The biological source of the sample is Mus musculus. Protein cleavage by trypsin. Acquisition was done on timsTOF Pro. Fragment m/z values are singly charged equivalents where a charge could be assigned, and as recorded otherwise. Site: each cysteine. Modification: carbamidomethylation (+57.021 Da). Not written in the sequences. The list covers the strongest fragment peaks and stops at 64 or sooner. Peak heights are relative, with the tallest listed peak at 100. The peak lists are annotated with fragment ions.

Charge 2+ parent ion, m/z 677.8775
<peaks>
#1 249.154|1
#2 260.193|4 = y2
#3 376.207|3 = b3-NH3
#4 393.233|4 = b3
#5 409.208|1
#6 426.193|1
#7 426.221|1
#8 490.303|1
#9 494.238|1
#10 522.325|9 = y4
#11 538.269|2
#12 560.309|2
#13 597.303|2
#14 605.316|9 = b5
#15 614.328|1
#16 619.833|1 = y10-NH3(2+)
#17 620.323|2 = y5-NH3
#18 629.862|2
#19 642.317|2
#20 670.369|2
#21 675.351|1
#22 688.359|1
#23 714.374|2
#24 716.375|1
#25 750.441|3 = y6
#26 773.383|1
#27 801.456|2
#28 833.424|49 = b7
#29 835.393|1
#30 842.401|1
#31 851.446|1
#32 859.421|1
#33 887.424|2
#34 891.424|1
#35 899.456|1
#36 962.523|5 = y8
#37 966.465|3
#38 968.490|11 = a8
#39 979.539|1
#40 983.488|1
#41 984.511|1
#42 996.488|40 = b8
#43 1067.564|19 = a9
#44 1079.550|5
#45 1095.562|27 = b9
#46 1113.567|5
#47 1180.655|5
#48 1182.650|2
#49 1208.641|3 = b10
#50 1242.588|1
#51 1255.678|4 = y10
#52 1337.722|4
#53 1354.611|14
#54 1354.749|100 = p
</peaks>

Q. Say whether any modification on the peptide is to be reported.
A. None.

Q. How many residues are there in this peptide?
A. It contains 11 residues.

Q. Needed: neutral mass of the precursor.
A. 1353.740 Da. Working: subtract the proton mass 1.00728 from the m/z, then multiply by 2.

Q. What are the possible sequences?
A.
  VHRPDLDYVIK | 99%